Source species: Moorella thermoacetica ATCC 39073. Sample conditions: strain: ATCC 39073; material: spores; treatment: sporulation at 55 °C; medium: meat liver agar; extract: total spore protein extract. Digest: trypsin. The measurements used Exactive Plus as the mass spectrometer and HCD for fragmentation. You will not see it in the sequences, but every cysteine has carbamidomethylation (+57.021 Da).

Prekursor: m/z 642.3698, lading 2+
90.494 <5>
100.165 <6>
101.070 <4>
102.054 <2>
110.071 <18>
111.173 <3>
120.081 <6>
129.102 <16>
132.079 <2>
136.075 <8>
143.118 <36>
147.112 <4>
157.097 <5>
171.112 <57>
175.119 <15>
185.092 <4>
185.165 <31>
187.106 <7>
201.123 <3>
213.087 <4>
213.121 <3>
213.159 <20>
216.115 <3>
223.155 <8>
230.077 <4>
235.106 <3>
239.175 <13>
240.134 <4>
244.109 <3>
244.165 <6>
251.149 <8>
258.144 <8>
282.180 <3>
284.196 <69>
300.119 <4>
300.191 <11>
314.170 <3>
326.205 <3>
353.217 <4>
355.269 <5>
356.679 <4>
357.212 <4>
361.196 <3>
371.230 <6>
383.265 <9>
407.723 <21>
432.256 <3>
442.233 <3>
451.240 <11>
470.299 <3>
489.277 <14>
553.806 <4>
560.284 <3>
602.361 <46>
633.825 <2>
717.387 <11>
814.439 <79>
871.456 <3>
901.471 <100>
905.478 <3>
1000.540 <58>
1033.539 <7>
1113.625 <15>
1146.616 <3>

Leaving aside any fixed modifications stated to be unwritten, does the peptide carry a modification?
No.

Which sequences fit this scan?
AVIVSPDLGGVTR
Confidence: 0.99

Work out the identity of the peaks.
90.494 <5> [n/a]
100.165 <6> [n/a]
101.070 <4> [n/a]
102.054 <2> [n/a]
110.071 <18> [n/a]
111.173 <3> [n/a]
120.081 <6> [n/a]
129.102 <16> [int GV-CO]
132.079 <2> [n/a]
136.075 <8> [n/a]
143.118 <36> [a(2)]
147.112 <4> [n/a]
157.097 <5> [int GV]
171.112 <57> [b(2)]
175.119 <15> [y(1)]
185.092 <4> [int SP]
185.165 <31> [int VI-CO]
187.106 <7> [int VS]
201.123 <3> [int VT]
213.087 <4> [int PD]
213.121 <3> [n/a]
213.159 <20> [int VI]
216.115 <3> [n/a]
223.155 <8> [n/a]
230.077 <4> [n/a]
235.106 <3> [n/a]
239.175 <13> [n/a]
240.134 <4> [int GVT-H2O]
244.109 <3> [n/a]
244.165 <6> [n/a]
251.149 <8> [n/a]
258.144 <8> [int GVT]
282.180 <3> [int IVS-H2O]
284.196 <69> [b(3)]
300.119 <4> [int SPD]
300.191 <11> [int IVS]
314.170 <3> [n/a]
326.205 <3> [n/a]
353.217 <4> [n/a]
355.269 <5> [a(4)]
356.679 <4> [n/a]
357.212 <4> [n/a]
361.196 <3> [n/a]
371.230 <6> [n/a]
383.265 <9> [b(4)]
407.723 <21> [y(8)(2+)]
432.256 <3> [y(4)]
442.233 <3> [y(9)-H2O(2+)]
451.240 <11> [y(9)(2+)]
470.299 <3> [b(5)]
489.277 <14> [y(5)]
553.806 <4> [n/a]
560.284 <3> [n/a]
602.361 <46> [y(6)]
633.825 <2> [n/a]
717.387 <11> [y(7)]
814.439 <79> [y(8)]
871.456 <3> [n/a]
901.471 <100> [y(9)]
905.478 <3> [n/a]
1000.540 <58> [y(10)]
1033.539 <7> [n/a]
1113.625 <15> [y(11)]
1146.616 <3> [n/a]

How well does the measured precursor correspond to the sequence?
Theoretical m/z 642.3695; mass error +0.4 ppm.